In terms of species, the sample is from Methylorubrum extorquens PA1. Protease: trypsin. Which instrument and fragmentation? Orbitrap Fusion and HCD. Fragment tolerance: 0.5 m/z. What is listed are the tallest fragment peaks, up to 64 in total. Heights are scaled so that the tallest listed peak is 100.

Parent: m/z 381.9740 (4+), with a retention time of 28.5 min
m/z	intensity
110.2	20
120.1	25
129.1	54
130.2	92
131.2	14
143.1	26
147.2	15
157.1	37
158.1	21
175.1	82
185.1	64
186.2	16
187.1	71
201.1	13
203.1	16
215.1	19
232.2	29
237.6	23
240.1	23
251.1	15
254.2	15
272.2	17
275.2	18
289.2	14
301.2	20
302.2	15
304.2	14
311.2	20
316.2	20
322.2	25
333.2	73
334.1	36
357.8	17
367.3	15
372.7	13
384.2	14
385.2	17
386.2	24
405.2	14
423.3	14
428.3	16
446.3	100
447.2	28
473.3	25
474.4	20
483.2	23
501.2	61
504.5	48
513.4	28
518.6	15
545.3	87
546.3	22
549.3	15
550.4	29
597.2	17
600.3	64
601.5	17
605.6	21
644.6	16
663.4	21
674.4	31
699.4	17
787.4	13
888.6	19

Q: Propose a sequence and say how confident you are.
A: TTLALHTIAEAQKK
Chance of being right: 0.99

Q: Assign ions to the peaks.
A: 110.2 is Imm-H, 129.1 is y1-H2O, 147.2 is y1, 175.1 is a2, 203.1 is b2, 275.2 is y2, 316.2 is b3, 385.2 is y3-H2O or y7-H2O++, 513.4 is y9++, 605.6 is y11++, 674.4 is y6, 787.4 is y7, 888.6 is y8